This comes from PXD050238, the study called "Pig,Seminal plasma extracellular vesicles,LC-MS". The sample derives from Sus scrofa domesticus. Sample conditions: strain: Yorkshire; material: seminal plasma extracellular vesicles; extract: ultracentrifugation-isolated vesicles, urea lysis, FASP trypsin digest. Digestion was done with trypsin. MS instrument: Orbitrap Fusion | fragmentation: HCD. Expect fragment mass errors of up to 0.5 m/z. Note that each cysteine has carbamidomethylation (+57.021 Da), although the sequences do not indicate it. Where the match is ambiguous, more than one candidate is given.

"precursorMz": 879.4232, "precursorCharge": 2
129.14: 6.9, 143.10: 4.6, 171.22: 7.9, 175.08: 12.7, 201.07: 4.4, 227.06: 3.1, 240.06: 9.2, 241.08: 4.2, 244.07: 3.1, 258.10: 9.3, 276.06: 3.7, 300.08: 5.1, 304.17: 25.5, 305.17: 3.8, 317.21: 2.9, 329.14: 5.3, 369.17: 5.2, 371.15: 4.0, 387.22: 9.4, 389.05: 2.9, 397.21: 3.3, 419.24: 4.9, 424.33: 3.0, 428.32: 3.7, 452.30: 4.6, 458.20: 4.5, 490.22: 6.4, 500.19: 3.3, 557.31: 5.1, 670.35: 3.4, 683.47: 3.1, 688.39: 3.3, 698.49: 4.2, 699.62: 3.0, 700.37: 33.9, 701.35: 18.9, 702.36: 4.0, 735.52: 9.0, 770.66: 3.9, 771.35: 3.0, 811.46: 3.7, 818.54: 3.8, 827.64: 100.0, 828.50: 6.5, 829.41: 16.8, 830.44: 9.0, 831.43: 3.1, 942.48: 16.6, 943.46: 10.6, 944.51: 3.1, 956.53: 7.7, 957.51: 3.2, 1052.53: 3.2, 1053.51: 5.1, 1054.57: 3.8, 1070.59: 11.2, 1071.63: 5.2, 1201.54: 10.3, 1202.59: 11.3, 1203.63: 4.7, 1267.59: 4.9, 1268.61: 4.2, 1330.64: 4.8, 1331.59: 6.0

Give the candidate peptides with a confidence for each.
VAEQEMQLEPIADER
Confidence: 0.99

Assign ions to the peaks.
143.10 (a2) | 171.22 (b2) | 175.08 (y1) | 300.08 (b3) | 304.17 (y2) | 419.24 (y3) | 428.32 (b4) | 490.22 (y4) | 557.31 (b5) | 670.35 (b6-H2O) | 688.39 (b6) | 700.37 (y6) | 701.35 (y6+i) | 811.46 (y7-H2O) | 829.41 (y7) | 830.44 (y7+i) | 942.48 (y8) | 943.46 (y8+i) | 1052.53 (y9-H2O) | 1053.51 (y9-NH3) | 1054.57 (y9-NH3+i) | 1070.59 (y9) | 1071.63 (y9+i) | 1201.54 (y10) | 1268.61 (b11) | 1330.64 (y11)

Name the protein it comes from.
Protein PALS1 (PALS1, A0A8D0P908), residues 227 to 241 (not unique: other genes encoding it, 2).

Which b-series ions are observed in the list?
b2, b3, b4, b5, b6 and b11.

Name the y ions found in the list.
y1, y2, y3, y4, y6, y7, y8, y9, y10 and y11.